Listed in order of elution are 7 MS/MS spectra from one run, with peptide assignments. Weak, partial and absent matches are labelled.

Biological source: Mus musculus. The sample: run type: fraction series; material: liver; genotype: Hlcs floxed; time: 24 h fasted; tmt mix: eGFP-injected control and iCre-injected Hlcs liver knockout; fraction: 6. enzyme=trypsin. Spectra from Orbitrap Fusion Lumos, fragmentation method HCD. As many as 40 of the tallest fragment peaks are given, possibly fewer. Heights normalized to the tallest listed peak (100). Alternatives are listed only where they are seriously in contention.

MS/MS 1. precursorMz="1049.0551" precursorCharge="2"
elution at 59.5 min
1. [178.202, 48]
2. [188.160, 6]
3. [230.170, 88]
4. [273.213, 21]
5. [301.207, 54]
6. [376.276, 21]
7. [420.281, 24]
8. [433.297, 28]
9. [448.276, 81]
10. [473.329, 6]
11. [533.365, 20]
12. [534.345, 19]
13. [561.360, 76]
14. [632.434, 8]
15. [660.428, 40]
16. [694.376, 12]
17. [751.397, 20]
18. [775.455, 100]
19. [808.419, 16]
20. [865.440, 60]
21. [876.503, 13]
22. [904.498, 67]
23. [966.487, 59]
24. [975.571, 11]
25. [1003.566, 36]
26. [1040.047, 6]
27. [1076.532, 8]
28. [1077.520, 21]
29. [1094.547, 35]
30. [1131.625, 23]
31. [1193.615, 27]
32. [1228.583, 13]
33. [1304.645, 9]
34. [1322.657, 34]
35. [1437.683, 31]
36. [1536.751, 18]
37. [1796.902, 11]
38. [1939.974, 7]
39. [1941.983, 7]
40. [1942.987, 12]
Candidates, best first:
* (+229.16)-AFLVDEVQTGGGC(+57.02)TGK(+229.16): high
Precursor mass error: -1.0 ppm; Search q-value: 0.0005
Annotation:
1. [178.202, 48] "?"
2. [188.160, 6] "?"
3. [230.170, 88] "intact tag"
4. [273.213, 21] "a1"
5. [301.207, 54] "b1"
6. [376.276, 21] "y1"
7. [420.281, 24] "a2"
8. [433.297, 28] "y2"
9. [448.276, 81] "b2"
10. [473.329, 6] "?"
11. [533.365, 20] "a3"
12. [534.345, 19] "y3"
13. [561.360, 76] "b3"
14. [632.434, 8] "a4"
15. [660.428, 40] "b4"
16. [694.376, 12] "y4"
17. [751.397, 20] "y5"
18. [775.455, 100] "b5"
19. [808.419, 16] "y6"
20. [865.440, 60] "y7"
21. [876.503, 13] "a6"
22. [904.498, 67] "b6"
23. [966.487, 59] "y8"
24. [975.571, 11] "a7"
25. [1003.566, 36] "b7"
26. [1040.047, 6] "prec-H2O^2"
27. [1076.532, 8] "y9-H2O"
28. [1077.520, 21] "y9-NH3"
29. [1094.547, 35] "y9"
30. [1131.625, 23] "b8"
31. [1193.615, 27] "y10"
32. [1228.583, 13] "?"
33. [1304.645, 9] "y11-H2O"
34. [1322.657, 34] "y11"
35. [1437.683, 31] "y12"
36. [1536.751, 18] "y13"
37. [1796.902, 11] "y15"
38. [1939.974, 7] "?"
39. [1941.983, 7] "?"
40. [1942.987, 12] "?"

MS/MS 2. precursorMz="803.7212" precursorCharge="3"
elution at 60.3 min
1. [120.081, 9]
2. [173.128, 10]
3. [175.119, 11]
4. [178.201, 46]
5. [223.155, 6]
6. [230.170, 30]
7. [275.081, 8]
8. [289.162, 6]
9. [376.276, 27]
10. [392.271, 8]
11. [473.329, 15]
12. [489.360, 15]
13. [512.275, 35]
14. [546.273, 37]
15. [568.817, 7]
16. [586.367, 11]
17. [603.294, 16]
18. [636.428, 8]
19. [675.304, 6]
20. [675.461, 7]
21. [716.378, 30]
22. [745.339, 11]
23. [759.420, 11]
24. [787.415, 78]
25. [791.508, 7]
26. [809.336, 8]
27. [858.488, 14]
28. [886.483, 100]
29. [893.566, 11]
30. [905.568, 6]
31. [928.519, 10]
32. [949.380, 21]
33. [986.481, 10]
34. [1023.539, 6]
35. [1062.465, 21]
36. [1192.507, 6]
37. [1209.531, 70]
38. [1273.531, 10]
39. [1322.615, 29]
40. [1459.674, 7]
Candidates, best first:
* (+229.16)-SNN(+0.98)GLAVHIFLC(+57.02)NSSM(+15.99)ENR: fairly high
* (+229.16)-SN(+0.98)NGLAVHIFLC(+57.02)NSSM(+15.99)ENR: very low
The fragments leave the site open.
Precursor mass error: +0.1 ppm
Annotation, assuming the first:
1. [120.081, 9] "imm F"
2. [173.128, 10] "?"
3. [175.119, 11] "y1"
4. [178.201, 46] "?"
5. [223.155, 6] "?"
6. [230.170, 30] "intact tag"
7. [275.081, 8] "internal-C(+57.02)N"
8. [289.162, 6] "y2"
9. [376.276, 27] "?"
10. [392.271, 8] "?"
11. [473.329, 15] "?"
12. [489.360, 15] "?"
13. [512.275, 35] "b8^2"
14. [546.273, 37] "b3"
15. [568.817, 7] "b9^2"
16. [586.367, 11] "?"
17. [603.294, 16] "b4"
18. [636.428, 8] "?"
19. [675.304, 6] "y6-CH4SO"
20. [675.461, 7] "?"
21. [716.378, 30] "b5"
22. [745.339, 11] "?"
23. [759.420, 11] "a6"
24. [787.415, 78] "b6"
25. [791.508, 7] "?"
26. [809.336, 8] "?"
27. [858.488, 14] "a7"
28. [886.483, 100] "b7"
29. [893.566, 11] "?"
30. [905.568, 6] "?"
31. [928.519, 10] "?"
32. [949.380, 21] "y8-CH4SO"
33. [986.481, 10] "?"
34. [1023.539, 6] "b8"
35. [1062.465, 21] "y9-CH4SO"
36. [1192.507, 6] "?"
37. [1209.531, 70] "y10-CH4SO"
38. [1273.531, 10] "y10"
39. [1322.615, 29] "y11-CH4SO"
40. [1459.674, 7] "y12-CH4SO"

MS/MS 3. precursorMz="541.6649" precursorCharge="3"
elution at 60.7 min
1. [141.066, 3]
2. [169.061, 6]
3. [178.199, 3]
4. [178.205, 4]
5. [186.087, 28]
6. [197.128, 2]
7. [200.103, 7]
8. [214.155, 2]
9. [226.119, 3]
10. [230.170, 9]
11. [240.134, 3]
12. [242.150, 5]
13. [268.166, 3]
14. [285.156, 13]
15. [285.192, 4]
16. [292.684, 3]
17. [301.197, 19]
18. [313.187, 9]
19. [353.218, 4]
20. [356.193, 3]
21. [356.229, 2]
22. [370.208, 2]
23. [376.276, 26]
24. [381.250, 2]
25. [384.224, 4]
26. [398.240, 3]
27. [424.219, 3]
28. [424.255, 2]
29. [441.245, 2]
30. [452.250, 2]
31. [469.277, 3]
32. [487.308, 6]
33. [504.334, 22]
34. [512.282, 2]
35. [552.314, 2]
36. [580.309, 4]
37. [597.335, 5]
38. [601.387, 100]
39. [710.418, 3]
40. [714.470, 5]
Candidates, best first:
* ANVIAAGLAQIPQK(+229.16): high
Precursor mass error: +0.6 ppm; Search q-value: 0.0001
Annotation:
1. [141.066, 3] "?"
2. [169.061, 6] "b2-NH3"
3. [178.199, 3] "?"
4. [178.205, 4] "?"
5. [186.087, 28] "b2"
6. [197.128, 2] "?"
7. [200.103, 7] "internal-AQ"
8. [214.155, 2] "internal-QI-CO"
9. [226.119, 3] "internal-PQ"
10. [230.170, 9] "intact tag"
11. [240.134, 3] "?"
12. [242.150, 5] "internal-QI"
13. [268.166, 3] "?"
14. [285.156, 13] "b3"
15. [285.192, 4] "?"
16. [292.684, 3] "y3-NH3^2"
17. [301.197, 19] "y3^2"
18. [313.187, 9] "internal-LAQ"
19. [353.218, 4] "?"
20. [356.193, 3] "?"
21. [356.229, 2] "?"
22. [370.208, 2] "internal-GLAQ"
23. [376.276, 26] "y1"
24. [381.250, 2] "?"
25. [384.224, 4] "?"
26. [398.240, 3] "b4"
27. [424.219, 3] "?"
28. [424.255, 2] "?"
29. [441.245, 2] "?"
30. [452.250, 2] "b5-NH3"
31. [469.277, 3] "b5"
32. [487.308, 6] "y2-NH3"
33. [504.334, 22] "y2"
34. [512.282, 2] "?"
35. [552.314, 2] "?"
36. [580.309, 4] "b7-NH3"
37. [597.335, 5] "b7"
38. [601.387, 100] "y3"
39. [710.418, 3] "b8"
40. [714.470, 5] "y4"

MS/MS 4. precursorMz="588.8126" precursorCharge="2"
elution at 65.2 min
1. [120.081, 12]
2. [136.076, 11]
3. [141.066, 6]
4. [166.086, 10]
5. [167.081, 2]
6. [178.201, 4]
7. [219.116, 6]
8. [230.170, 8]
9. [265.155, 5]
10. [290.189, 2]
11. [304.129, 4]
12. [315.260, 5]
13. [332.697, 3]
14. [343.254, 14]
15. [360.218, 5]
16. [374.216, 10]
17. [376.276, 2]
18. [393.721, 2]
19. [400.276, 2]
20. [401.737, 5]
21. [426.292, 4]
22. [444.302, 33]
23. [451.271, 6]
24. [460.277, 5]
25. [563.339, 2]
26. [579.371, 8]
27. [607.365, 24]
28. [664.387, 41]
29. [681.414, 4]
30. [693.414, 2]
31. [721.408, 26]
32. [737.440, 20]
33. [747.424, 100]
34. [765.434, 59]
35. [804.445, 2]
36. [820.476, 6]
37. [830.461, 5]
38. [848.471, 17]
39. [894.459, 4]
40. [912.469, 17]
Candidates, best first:
* (+229.16)-LTYGTM(+15.99)VF: high
Precursor mass error: +0.6 ppm; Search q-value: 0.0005
Annotation:
1. [120.081, 12] "imm F"
2. [136.076, 11] "imm Y"
3. [141.066, 6] "?"
4. [166.086, 10] "y1"
5. [167.081, 2] "?"
6. [178.201, 4] "?"
7. [219.116, 6] "?"
8. [230.170, 8] "intact tag"
9. [265.155, 5] "y2"
10. [290.189, 2] "?"
11. [304.129, 4] "?"
12. [315.260, 5] "a1"
13. [332.697, 3] "?"
14. [343.254, 14] "b1"
15. [360.218, 5] "?"
16. [374.216, 10] "?"
17. [376.276, 2] "?"
18. [393.721, 2] "?"
19. [400.276, 2] "?"
20. [401.737, 5] "?"
21. [426.292, 4] "b2-H2O"
22. [444.302, 33] "b2"
23. [451.271, 6] "?"
24. [460.277, 5] "?"
25. [563.339, 2] "?"
26. [579.371, 8] "a3"
27. [607.365, 24] "b3"
28. [664.387, 41] "b4"
29. [681.414, 4] "?"
30. [693.414, 2] "?"
31. [721.408, 26] "?"
32. [737.440, 20] "a5"
33. [747.424, 100] "b5-H2O"
34. [765.434, 59] "b5"
35. [804.445, 2] "?"
36. [820.476, 6] "?"
37. [830.461, 5] "?"
38. [848.471, 17] "b6-CH4SO"
39. [894.459, 4] "b6-H2O"
40. [912.469, 17] "b6"

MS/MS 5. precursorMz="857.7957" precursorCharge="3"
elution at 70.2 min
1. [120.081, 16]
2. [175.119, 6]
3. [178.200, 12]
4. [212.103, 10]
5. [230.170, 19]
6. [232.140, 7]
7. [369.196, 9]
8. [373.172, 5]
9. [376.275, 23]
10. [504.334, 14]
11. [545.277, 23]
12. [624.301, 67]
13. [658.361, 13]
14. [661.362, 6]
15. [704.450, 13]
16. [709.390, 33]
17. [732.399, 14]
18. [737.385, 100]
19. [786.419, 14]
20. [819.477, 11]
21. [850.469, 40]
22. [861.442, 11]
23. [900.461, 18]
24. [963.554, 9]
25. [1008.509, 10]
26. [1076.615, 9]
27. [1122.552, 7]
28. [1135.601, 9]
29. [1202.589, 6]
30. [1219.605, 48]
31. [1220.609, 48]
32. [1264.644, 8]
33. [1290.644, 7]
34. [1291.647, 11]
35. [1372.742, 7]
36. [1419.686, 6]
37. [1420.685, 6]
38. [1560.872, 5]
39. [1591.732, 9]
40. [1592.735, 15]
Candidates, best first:
* (+229.16)-EADIQNFTSFISK(+42.01)DSIQK(+229.16): fairly high
Precursor mass error: +0.7 ppm
Annotation:
1. [120.081, 16] "imm F"
2. [175.119, 6] "?"
3. [178.200, 12] "?"
4. [212.103, 10] "?"
5. [230.170, 19] "intact tag"
6. [232.140, 7] "?"
7. [369.196, 9] "?"
8. [373.172, 5] "internal-SK(+42.01)D"
9. [376.275, 23] "y1"
10. [504.334, 14] "y2"
11. [545.277, 23] "b3"
12. [624.301, 67] "?"
13. [658.361, 13] "b4"
14. [661.362, 6] "?"
15. [704.450, 13] "y4"
16. [709.390, 33] "?"
17. [732.399, 14] "?"
18. [737.385, 100] "?"
19. [786.419, 14] "b5"
20. [819.477, 11] "y5"
21. [850.469, 40] "?"
22. [861.442, 11] "?"
23. [900.461, 18] "b6"
24. [963.554, 9] "?"
25. [1008.509, 10] "?"
26. [1076.615, 9] "y7"
27. [1122.552, 7] "?"
28. [1135.601, 9] "?"
29. [1202.589, 6] "?"
30. [1219.605, 48] "?"
31. [1220.609, 48] "?"
32. [1264.644, 8] "?"
33. [1290.644, 7] "?"
34. [1291.647, 11] "?"
35. [1372.742, 7] "?"
36. [1419.686, 6] "?"
37. [1420.685, 6] "?"
38. [1560.872, 5] "?"
39. [1591.732, 9] "?"
40. [1592.735, 15] "?"

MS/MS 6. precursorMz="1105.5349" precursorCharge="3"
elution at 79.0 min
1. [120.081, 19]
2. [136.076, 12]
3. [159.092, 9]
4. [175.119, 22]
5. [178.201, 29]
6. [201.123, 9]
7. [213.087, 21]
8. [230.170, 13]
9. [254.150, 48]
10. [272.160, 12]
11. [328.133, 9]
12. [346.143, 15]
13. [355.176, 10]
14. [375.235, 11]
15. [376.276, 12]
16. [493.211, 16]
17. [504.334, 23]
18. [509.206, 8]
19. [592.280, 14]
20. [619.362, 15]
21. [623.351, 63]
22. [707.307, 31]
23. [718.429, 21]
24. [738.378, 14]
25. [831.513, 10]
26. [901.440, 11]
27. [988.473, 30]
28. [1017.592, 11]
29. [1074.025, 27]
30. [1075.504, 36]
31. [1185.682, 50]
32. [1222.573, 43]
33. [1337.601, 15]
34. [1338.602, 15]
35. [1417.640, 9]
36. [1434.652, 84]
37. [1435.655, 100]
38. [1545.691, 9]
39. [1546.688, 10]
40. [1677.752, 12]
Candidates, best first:
* GTLLYGTPTM(+15.99)FVDILNQPDFSSYDFTSIR: fairly high
Precursor mass error: -0.7 ppm; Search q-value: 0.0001
Annotation:
1. [120.081, 19] "imm F"
2. [136.076, 12] "imm Y"
3. [159.092, 9] "?"
4. [175.119, 22] "y1"
5. [178.201, 29] "?"
6. [201.123, 9] "internal-SI"
7. [213.087, 21] "internal-PD"
8. [230.170, 13] "?"
9. [254.150, 48] "b3-H2O"
10. [272.160, 12] "b3"
11. [328.133, 9] "internal-PTM(+15.99)-H2O"
12. [346.143, 15] "internal-PTM(+15.99)"
13. [355.176, 10] "?"
14. [375.235, 11] "y3"
15. [376.276, 12] "?"
16. [493.211, 16] "internal-PTM(+15.99)F"
17. [504.334, 23] "?"
18. [509.206, 8] "internal-M(+15.99)FVD"
19. [592.280, 14] "internal-PTM(+15.99)FV"
20. [619.362, 15] "?"
21. [623.351, 63] "y5"
22. [707.307, 31] "internal-PTM(+15.99)FVD"
23. [718.429, 21] "?"
24. [738.378, 14] "y6"
25. [831.513, 10] "?"
26. [901.440, 11] "y7"
27. [988.473, 30] "y8"
28. [1017.592, 11] "?"
29. [1074.025, 27] "?"
30. [1075.504, 36] "y9"
31. [1185.682, 50] "?"
32. [1222.573, 43] "y10"
33. [1337.601, 15] "y11"
34. [1338.602, 15] "y11 M+1"
35. [1417.640, 9] "?"
36. [1434.652, 84] "y12"
37. [1435.655, 100] "y12 M+1"
38. [1545.691, 9] "y13-NH3"
39. [1546.688, 10] "y13-NH3 M+1"
40. [1677.752, 12] "?"

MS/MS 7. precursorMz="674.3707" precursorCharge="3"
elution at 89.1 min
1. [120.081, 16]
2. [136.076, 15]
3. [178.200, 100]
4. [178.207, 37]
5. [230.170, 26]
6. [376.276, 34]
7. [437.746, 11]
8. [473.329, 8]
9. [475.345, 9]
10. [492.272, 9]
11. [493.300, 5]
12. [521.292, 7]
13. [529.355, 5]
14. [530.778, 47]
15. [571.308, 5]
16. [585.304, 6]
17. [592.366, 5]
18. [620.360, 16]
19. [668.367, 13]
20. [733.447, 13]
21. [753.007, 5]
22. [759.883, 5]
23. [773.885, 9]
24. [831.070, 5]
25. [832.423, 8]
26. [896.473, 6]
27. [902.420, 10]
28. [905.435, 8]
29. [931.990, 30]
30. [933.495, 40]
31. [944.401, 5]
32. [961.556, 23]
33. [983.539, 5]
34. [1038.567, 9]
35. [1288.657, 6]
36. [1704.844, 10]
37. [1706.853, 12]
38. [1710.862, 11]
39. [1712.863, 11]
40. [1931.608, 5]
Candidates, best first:
* (+229.16)-GSFVLLDGETFEVK(+229.16) plus a sodium ion in place of a proton (+21.982 Da), site not determined: low
Annotation:
1. [120.081, 16] "imm F"
2. [136.076, 15] "?"
3. [178.200, 100] "?"
4. [178.207, 37] "?"
5. [230.170, 26] "intact tag"
6. [376.276, 34] "y1"
7. [437.746, 11] "?"
8. [473.329, 8] "?"
9. [475.345, 9] "y2"
10. [492.272, 9] "?"
11. [493.300, 5] "a3"
12. [521.292, 7] "b3"
13. [529.355, 5] "?"
14. [530.778, 47] "?"
15. [571.308, 5] "?"
16. [585.304, 6] "?"
17. [592.366, 5] "a4"
18. [620.360, 16] "b4"
19. [668.367, 13] "prec-H2O^3"
20. [733.447, 13] "b5"
21. [753.007, 5] "?"
22. [759.883, 5] "?"
23. [773.885, 9] "?"
24. [831.070, 5] "?"
25. [832.423, 8] "?"
26. [896.473, 6] "?"
27. [902.420, 10] "?"
28. [905.435, 8] "?"
29. [931.990, 30] "?"
30. [933.495, 40] "?"
31. [944.401, 5] "?"
32. [961.556, 23] "?"
33. [983.539, 5] "b7"
34. [1038.567, 9] "y7"
35. [1288.657, 6] "y9"
36. [1704.844, 10] "?"
37. [1706.853, 12] "?"
38. [1710.862, 11] "?"
39. [1712.863, 11] "?"
40. [1931.608, 5] "?"